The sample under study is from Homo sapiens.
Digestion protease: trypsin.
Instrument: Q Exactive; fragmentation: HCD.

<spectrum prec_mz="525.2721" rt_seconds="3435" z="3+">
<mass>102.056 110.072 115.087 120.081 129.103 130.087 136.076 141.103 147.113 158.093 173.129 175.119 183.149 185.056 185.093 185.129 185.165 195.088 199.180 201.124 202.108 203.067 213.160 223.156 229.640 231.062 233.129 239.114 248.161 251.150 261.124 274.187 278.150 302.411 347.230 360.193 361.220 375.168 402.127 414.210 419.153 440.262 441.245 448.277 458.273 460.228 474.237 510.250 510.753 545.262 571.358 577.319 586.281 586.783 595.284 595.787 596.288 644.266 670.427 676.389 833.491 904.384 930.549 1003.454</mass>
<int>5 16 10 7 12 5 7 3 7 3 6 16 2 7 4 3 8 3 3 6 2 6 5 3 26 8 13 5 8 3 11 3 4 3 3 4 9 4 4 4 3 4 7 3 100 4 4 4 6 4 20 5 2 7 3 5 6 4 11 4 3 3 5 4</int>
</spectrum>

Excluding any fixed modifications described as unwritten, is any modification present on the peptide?
Modified: yes (a diglycine remnant of ubiquitin on K5).

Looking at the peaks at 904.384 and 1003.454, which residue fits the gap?
With a residue mass of 99.068, valine (V) matches the gap of 99.070.

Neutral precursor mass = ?
The neutral mass is 1572.794 Da, from (m/z − 1.00728) × 3.

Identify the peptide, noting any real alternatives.
DDNGK[GG]PYVLPSVR 99%

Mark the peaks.
y1 +R = 175.119; y2 +V = 274.187; y3 +S = 361.220; y4 +P = 458.273; y4^2 = 229.640; y5 +L = 571.358; y6 +V = 670.427; y7 +Y = 833.491; y8 +P = 930.549; b2 +DD = 231.062; b4 +NG = 402.127; b5 +K[GG] = 644.266; b7 +PY = 904.384; b8 +V = 1003.454; y1-17 = 158.093; y4-18 = 440.262; y4-17 = 441.245; a2 = 203.067; int PS = 185.093; int VL-28 = 185.165; int VL = 213.160; int PY-28 = 233.129; int PY = 261.124; int PYV = 360.193; int NGK[GG] = 414.210; immonium Y = 136.076
Likely co-fragmented peptide: LSGGHSLHETSTVLVETVTK (4+), giving y1 = 147.113; b2 = 201.124; y2 = 248.161; y3 = 347.230; y4 = 448.277; y5 = 577.319; y6 = 676.389